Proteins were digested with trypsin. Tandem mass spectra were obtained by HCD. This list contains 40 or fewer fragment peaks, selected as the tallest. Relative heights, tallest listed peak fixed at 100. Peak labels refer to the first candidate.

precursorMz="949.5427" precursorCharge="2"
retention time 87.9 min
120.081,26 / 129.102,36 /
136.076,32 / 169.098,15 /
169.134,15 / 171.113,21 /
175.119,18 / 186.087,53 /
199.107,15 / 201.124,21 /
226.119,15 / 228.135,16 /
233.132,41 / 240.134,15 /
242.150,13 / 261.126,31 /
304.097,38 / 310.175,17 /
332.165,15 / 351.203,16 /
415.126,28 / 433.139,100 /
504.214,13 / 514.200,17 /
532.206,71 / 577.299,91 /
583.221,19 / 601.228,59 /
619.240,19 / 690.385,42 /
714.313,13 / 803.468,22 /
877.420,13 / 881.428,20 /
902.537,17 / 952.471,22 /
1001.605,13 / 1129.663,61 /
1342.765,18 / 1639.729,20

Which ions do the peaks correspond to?
y3 +GFK (351.203), y5 +PE (577.299), y6 +L (690.385), y7 +I (803.468), y8 +V (902.537), y9 +V (1001.605), y11 +GA (1129.663), y13 +NV (1342.765), b2 +GQ (186.087), y1-H2O (129.102), int VGA (228.135), imm F (120.081)

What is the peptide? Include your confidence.
GQLSGLNVGAVVILPEGFK 99%

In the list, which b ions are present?
b2.